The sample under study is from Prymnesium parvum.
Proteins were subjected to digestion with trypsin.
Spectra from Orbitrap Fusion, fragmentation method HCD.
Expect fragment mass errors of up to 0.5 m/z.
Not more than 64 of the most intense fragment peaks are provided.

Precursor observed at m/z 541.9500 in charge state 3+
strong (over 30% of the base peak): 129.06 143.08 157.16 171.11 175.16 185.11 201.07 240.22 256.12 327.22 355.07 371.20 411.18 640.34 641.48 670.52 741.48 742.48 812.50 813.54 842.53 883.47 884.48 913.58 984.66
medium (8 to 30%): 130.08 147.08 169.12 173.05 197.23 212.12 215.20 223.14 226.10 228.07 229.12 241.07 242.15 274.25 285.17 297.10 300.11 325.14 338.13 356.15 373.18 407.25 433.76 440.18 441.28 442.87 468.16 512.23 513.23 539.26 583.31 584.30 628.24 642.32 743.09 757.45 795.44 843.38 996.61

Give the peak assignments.
157.16 (y1-H2O), 175.16 (y1), 274.25 (y2), 373.18 (b3), 411.18 (y3), 468.16 (b4-H2O), 512.23 (y4 or b11-H2O(2+)), 539.26 (b5-H2O), 583.31 (y5), 628.24 (b6), 640.34 (y6), 741.48 (y7), 742.48 (y7 M+1), 795.44 (y8-NH3 or b8-NH3), 812.50 (y8 or b8), 883.47 (b9 or y9), 984.66 (b10), 996.61 (y10)

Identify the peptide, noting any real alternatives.
EQDIAAIAATGATHVR, very strong, 99%